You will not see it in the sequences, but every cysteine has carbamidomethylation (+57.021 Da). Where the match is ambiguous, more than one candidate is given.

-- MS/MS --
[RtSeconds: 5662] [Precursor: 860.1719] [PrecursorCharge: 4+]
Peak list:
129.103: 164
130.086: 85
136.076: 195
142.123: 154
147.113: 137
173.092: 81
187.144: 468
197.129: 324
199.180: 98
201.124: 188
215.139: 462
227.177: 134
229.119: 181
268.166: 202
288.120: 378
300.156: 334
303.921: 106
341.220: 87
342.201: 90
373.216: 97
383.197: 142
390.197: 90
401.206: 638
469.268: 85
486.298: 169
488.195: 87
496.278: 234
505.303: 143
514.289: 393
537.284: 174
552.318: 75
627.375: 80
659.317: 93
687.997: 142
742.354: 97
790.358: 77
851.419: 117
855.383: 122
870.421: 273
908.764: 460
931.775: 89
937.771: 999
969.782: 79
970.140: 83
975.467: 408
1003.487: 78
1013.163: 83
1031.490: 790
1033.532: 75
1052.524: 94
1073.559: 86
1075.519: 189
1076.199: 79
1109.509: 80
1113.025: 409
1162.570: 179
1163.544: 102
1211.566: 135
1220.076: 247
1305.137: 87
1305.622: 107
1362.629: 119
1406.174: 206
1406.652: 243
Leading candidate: ITADLLSN[+0.9840]GIDVYPQKEFDEDAEDRLVNEK
Probability correct: 90%
Competing matches: nothing close
Elemental formula: C149H233N37O56
Error: +1.8 ppm
Bonds covered: 16 of 29
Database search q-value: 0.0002
From protein: Septin-9 (Septin9, Q80UG5)
Protein positions: 459-488
Taxon: Mus musculus
Observed mass: 3436.658 Da
Assignments:
129.103 → y1-18
130.086 → y1-17
136.076 → imm Y
147.113 → y1
173.092 → TA internal
187.144 → a2
197.129 → b2-18
199.180 → LL-28 internal
201.124 → LS internal
215.139 → b2
227.177 → LL internal
229.119 → DL internal
268.166 → b3-18
288.120 → TAD internal
300.156 → ADL internal
342.201 → DLL internal
383.197 → b4-18
390.197 → y3
401.206 → b4
486.298 → a5
496.278 → b5-18
514.289 → b5
537.284 → y9(2+)
627.375 → b6
659.317 → y11(2+)
687.997 → y17(3+)
742.354 → y18(3+)
790.358 → y13(2+)
851.419 → y21(3+)
870.421 → y22(3+)
908.764 → y23(3+)
937.771 → y24(3+)
975.467 → y25(3+)
1013.163 → y26(3+)
1031.490 → y17(2+)
1052.524 → b19-17(2+)
1073.559 → y9
1113.025 → y18(2+)
1162.570 → y19(2+)
1211.566 → y20-17(2+)
1220.076 → y20(2+)
1305.137 → y22(2+)
1362.629 → y23(2+)
1406.174 → y24(2+)

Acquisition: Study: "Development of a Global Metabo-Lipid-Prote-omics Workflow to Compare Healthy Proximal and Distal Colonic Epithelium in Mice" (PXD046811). Taxonomy: Mus musculus. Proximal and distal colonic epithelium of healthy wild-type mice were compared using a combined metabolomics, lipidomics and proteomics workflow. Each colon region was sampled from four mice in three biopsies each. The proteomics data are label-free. Sample details: genotype: wild type; health: healthy. Proteins were digested with trypsin. How were the spectra acquired? On Q Exactive HF-X, using HCD.